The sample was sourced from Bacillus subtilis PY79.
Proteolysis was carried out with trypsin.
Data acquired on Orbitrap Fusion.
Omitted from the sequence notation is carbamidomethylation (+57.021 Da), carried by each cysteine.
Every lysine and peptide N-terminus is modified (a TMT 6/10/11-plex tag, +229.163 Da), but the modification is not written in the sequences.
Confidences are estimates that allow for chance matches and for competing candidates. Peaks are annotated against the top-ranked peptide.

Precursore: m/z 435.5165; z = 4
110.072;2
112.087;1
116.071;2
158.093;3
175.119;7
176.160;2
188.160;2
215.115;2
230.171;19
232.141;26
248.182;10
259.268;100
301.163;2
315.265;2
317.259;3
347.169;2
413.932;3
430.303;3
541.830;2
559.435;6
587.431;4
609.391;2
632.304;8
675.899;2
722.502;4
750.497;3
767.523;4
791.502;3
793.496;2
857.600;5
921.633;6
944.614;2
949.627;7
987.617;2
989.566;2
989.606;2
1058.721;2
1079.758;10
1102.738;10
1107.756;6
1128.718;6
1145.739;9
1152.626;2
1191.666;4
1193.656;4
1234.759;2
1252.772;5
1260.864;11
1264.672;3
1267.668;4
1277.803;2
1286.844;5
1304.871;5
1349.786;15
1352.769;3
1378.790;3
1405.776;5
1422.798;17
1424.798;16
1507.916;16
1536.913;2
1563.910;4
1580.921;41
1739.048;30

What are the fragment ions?
112.087 → Imm-R-NH3
158.093 → y1-NH3
175.119 → y1
215.115 → y2-NH3
230.171 → tag ion
232.141 → y2
347.169 → y3
559.435 → a1
587.431 → b1
632.304 → y6
722.502 → a2
750.497 → b2
989.566 → y7
1079.758 → a3
1107.756 → b3
1152.626 → y8
1507.916 → b7
1739.048 → precursor

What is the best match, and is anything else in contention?
KYKPTSN[Deamidated]GR (confidence 0.99)

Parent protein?
Large ribosomal subunit protein uL2 (rplB, P42919), residues 5 to 13.

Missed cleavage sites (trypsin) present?
1, namely after K1.

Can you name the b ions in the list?
b1, b2, b3 and b7.

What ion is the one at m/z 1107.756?
m/z 1107.756, ion b3, the first 3 residues (KYK), charge 1+.